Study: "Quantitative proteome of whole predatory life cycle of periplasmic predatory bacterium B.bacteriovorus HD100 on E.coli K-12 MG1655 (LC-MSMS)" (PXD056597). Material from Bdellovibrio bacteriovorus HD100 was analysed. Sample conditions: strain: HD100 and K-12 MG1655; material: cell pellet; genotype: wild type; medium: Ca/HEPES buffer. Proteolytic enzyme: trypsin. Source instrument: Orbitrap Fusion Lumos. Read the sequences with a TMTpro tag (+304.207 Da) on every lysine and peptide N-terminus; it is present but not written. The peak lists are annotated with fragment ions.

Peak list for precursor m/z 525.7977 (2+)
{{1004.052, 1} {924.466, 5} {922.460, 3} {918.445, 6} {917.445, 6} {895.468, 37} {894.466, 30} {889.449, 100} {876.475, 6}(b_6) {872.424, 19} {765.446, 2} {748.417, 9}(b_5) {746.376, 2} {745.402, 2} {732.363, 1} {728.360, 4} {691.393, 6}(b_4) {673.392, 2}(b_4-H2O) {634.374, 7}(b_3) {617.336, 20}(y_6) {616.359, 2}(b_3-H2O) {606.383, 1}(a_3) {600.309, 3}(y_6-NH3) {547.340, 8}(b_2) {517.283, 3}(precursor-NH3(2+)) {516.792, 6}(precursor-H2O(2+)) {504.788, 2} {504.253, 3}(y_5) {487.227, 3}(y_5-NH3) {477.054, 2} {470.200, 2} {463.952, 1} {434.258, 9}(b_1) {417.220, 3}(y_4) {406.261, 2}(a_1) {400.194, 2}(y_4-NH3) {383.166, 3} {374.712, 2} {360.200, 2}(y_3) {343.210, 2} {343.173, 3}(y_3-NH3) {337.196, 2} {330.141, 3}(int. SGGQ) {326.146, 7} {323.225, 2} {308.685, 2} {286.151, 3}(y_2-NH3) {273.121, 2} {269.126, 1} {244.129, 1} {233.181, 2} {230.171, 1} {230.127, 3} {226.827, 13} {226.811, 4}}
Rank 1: ELSGGQR
Match confidence: 99%
Error: +1.7 ppm | Bonds covered: 6 of 6 | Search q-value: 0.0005 | Neutral mass: 1049.581 Da